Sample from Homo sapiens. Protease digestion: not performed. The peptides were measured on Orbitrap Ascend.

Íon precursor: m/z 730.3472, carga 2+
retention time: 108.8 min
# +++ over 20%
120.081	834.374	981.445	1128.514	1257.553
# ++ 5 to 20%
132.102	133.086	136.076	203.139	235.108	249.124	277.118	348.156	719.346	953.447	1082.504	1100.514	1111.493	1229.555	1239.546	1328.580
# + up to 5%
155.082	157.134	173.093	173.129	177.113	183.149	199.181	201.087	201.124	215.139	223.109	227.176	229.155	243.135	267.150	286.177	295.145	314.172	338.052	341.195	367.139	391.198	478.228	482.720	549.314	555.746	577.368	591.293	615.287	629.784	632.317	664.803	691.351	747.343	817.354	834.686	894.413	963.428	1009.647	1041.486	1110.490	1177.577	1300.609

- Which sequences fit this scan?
  SPRSYQDFFEAI
Probability correct: 0.99

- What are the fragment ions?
  * 120.081 = imm F
* 132.102 = y1
* 136.076 = imm Y
* 173.093 = internal EA-CO
* 201.087 = internal EA
* 203.139 = y2
* 249.124 = internal FE-CO
* 267.150 = internal FF-CO
* 277.118 = internal FE
* 295.145 = internal FF
* 314.172 = y3-H2O
* 341.195 = b3
* 348.156 = internal FEA
* 555.746 = b9-H2O^2
* 591.293 = b5
* 629.784 = y10-NH3^2
* 632.317 = internal PRSYQ
* 664.803 = b11^2
* 691.351 = a6
* 719.346 = b6
* 747.343 = internal PRSYQD
* 817.354 = b7-NH3
* 834.374 = b7
* 953.447 = a8
* 963.428 = b8-H2O
* 981.445 = b8
* 1100.514 = a9
* 1110.490 = b9-H2O
* 1111.493 = b9-NH3
* 1128.514 = b9
* 1229.555 = a10
* 1239.546 = b10-H2O
* 1257.553 = b10
* 1328.580 = b11

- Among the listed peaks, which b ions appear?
  b3, b5, b6, b7, b8, b9, b10 and b11.